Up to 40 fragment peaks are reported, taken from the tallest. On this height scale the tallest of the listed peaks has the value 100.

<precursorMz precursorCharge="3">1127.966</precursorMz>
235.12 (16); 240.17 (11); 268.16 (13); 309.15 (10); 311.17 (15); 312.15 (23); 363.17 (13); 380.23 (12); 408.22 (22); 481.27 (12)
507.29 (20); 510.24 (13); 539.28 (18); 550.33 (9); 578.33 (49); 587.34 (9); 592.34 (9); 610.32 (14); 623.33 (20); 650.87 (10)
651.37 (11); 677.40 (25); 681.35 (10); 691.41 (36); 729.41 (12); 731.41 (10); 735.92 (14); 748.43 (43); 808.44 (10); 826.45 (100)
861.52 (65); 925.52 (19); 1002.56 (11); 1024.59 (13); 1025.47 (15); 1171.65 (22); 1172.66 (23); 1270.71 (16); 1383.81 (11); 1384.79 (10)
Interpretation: (cam)-LPPNVVAIPDVVQAATGADILVFVVPHQFIGK
Probability correct: 40%
Close rivals: something else (confidence 60%)
Peak annotations: 235.12 is internal PH, 240.17 is a2, 268.16 is b2, 309.15 is internal PPN, 311.17 is internal PNV, 312.15 is internal PDV, 363.17 is internal PHQ, 408.22 is internal PPNV, 481.27 is internal PNVVA, 507.29 is internal PPNVV, 510.24 is internal PHQF, 539.28 is internal PDVVQ, 550.33 is a5, 578.33 is b5, 592.34 is y5, 610.32 is internal PDVVQA, 623.33 is internal PHQFI, 677.40 is b6, 729.41 is y6, 731.41 is b7-NH3, 748.43 is b7, 826.45 is y7, 861.52 is b8, 925.52 is y8, 1024.59 is y9, 1171.65 is y10, 1172.66 is b11, 1270.71 is y11, 1383.81 is y12

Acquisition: Proteins were digested with trypsin. The spectra were recorded with HCD fragmentation.